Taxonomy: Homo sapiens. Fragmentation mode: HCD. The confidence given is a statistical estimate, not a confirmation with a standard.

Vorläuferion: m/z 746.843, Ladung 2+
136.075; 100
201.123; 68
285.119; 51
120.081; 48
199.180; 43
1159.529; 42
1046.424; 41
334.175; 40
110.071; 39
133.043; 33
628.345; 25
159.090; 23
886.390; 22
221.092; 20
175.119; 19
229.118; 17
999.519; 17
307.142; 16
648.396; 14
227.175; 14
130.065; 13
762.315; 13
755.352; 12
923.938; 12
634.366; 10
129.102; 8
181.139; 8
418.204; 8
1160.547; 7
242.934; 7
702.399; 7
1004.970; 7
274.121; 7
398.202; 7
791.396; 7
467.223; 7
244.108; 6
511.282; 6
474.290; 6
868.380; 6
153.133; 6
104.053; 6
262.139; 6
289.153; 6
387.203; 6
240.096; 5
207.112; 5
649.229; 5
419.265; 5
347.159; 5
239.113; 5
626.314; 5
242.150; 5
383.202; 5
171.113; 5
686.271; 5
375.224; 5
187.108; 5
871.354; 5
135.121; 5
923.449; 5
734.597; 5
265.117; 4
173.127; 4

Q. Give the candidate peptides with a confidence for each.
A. YGIIC(cam)MEDLIHE - 0.99

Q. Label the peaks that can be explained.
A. immonium M = 104.05 | immonium H = 110.07 | immonium C(cam) = 133.04 | immonium Y = 136.08 | int(GI) = 171.11 | int(II-CO) = 199.18 | int(DL-CO) = 201.12 | b2+ = 221.09 | int(II) = 227.18 | int(DL) = 229.12 | int(IC(cam)) = 274.12 | y2+ = 285.12 | b3+ = 334.18 | int(IIC(cam)) = 387.20 | y3+ = 398.20 | y4+ = 511.28 | y5+ = 626.31 | y6+ = 755.35 | y7-H2O+ = 868.38 | y7+ = 886.39 | y8+ = 1046.42

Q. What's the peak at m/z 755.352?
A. The signal at m/z 755.352 is annotated y6+: the last 6 residues (EDLIHE), charge 1+.

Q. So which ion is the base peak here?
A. m/z 136.075 is due to immonium Y, that is, the immonium ion of tyrosine.